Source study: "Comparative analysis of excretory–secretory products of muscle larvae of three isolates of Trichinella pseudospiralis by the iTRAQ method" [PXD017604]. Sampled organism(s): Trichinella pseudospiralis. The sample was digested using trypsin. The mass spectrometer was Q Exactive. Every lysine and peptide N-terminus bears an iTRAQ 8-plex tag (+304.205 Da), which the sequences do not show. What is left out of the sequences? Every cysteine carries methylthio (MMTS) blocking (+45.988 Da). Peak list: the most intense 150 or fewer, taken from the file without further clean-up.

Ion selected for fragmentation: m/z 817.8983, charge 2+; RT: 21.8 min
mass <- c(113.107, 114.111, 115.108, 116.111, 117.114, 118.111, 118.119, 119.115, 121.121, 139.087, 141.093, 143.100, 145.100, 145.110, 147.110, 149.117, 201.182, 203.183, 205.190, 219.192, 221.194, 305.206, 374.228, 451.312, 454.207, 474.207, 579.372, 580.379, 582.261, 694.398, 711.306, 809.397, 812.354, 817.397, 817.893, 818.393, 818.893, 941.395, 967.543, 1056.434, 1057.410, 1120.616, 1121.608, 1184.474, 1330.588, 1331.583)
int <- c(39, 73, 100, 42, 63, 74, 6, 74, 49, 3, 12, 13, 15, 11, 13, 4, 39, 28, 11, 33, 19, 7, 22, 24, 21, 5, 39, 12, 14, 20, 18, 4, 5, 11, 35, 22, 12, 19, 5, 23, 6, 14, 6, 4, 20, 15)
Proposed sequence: CQETEN(deam)GAK
Confidence: 99%
Other contenders: none
Theoretical neutral mass: 1633.7901 Da | Matched intensity: 69% | Bonds covered: 7 of 8 | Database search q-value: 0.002
Annotated peaks: 113.107 reporter; 114.111 reporter; 115.108 reporter; 116.111 reporter; 117.114 reporter; 118.111 reporter; 118.119 reporter; 119.115 reporter; 121.121 reporter; 451.312 y1; 454.207 b1; 579.372 y3; 580.379 y3 13C; 582.261 b2; 694.398 y4; 711.306 b3; 812.354 b4; 817.893 p^2; 818.393 p^2 13C; 818.893 p^2 13C2; 941.395 b5; 1184.474 b8